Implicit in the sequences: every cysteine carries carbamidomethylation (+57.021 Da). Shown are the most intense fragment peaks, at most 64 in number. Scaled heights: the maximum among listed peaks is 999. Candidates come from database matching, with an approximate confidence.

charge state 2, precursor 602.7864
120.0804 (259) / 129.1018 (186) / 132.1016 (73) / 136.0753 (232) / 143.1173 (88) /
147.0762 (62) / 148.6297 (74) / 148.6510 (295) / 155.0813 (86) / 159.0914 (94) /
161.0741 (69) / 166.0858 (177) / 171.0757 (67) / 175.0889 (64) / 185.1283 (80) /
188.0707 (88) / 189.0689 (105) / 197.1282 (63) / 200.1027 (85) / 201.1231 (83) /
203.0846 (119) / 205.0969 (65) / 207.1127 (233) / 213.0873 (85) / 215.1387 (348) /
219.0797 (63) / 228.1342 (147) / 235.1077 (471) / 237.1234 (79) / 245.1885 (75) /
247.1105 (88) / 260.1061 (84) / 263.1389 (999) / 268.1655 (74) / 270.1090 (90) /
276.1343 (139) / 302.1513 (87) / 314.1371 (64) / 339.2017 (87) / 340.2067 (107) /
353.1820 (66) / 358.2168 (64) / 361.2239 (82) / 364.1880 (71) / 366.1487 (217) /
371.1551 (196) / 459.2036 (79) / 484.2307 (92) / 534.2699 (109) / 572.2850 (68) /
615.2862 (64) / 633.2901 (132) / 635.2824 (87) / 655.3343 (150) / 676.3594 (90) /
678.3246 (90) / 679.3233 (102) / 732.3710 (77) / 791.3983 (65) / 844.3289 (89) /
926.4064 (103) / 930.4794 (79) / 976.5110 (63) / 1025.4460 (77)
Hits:
1. GMAQALGPDTPF: 0.99
Modified residues: none; Calculated monoisotopic mass: 1203.5594 Da; Matched intensity: 31%; Bonds covered: 7 of 11; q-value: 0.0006; Source protein: RuvB-like 2 (RUVBL2, Q9Y230); Protein positions: 89-100; Measured neutral mass: 1203.558 Da; Cleavage: one end was not made by the enzyme; Order taken from the database: G1-M2, Q4-A5, G7-D9
Annotation: 166.0858 [y1], 263.1389 [y2], 364.1880 [y3], 633.2901 [y6], 189.0689 [b2], 260.1061 [b3], 459.2036 [b5], 572.2850 [b6], 161.0741 [a2], 268.1655 [int. LGP], 270.1090 [int. GPD], 314.1371 [int. PDT], 339.2017 [int. ALGP], 371.1551 [int. GPDT], 120.0804 [immonium F]

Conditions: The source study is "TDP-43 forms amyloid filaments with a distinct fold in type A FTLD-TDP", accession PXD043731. Sample: Homo sapiens. Enzyme: chymotrypsin. Tandem mass spectra were obtained on Orbitrap Eclipse by means of HCD fragmentation.